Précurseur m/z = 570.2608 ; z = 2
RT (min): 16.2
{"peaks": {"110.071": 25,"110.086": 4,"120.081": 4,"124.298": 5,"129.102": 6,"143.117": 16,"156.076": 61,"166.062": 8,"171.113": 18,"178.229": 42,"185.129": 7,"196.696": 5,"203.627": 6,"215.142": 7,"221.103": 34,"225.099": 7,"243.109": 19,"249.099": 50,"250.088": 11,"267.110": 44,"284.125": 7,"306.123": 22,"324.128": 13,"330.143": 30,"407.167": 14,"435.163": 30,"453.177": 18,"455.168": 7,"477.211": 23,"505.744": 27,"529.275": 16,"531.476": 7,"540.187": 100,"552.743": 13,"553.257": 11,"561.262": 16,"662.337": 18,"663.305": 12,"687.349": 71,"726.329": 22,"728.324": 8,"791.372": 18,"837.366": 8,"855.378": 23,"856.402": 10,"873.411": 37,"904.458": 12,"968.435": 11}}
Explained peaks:
156.076,y1
243.109,y2
330.143,y3
477.211,y4
687.349,y6
873.411,y8
505.744,y9++
267.110,b2
324.128,b3
453.177,b4
663.305,b6
225.099,y2-H2O
249.099,b2-H2O
306.123,b3-H2O
435.163,b4-H2O
561.262,p-H2O++
284.125,int. GEP
110.071,immonium H
120.081,immonium F
Leading candidate: EHGEPLFSSH (confidence 0.99)
PTMs: none
Mass error: +2.4 ppm
Bond coverage: 8 of 9
Source protein: Uncharacterized protein (I4F81_004361, A0ACC3BUR7)
Neutral mass: 1138.507 Da
Residues the ladder does not order: P5-L6

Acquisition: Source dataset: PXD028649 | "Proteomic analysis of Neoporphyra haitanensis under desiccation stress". The material is from Pyropia haitanensis. Enzyme used for proteolysis: trypsin. Instrument = Orbitrap Fusion Lumos; fragmentation = HCD.